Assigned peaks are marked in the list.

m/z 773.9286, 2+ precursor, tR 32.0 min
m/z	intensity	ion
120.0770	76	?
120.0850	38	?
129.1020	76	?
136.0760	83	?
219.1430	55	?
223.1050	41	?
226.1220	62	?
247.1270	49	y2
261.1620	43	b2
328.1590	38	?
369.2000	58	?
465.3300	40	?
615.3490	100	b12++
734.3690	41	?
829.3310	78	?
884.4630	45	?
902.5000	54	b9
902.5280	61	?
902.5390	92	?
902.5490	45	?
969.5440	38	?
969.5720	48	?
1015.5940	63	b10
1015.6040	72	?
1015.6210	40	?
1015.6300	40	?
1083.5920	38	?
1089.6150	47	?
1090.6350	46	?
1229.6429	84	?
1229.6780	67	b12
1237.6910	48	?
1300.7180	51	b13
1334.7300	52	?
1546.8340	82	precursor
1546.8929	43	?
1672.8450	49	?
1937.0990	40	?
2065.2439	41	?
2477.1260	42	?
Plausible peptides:
- LFGNIKGATIVDALD | 0.90
Mass error: +1.5 ppm
Bonds covered: 5 of 14
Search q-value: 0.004
Protein: Mannosyl-oligosaccharide 1,2-alpha-mannosidase IA (MAN1A1, P33908)
Location: 232-246
Species: Homo sapiens
Measured neutral mass: 1545.843 Da
Stretches of unproven order: L1-F2, G3-T9, V11-D12, L14-D15

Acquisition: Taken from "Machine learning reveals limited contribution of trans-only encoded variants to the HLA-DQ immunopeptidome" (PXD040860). This one is from Homo sapiens. Experimental condition: run type: fraction series; strain: IHW09090; material: HLA-homozygous B lymphoblastoid cells; medium: RPMI with 15% fetal bovine serum and sodium pyruvate; extract: HLA-DQ-bound peptides (SPVL3 antibody affinity eluate); fraction: RP-HPLC fraction 24. Digestion protocol: none (no protease). Note that the instrument was TripleTOF 5600.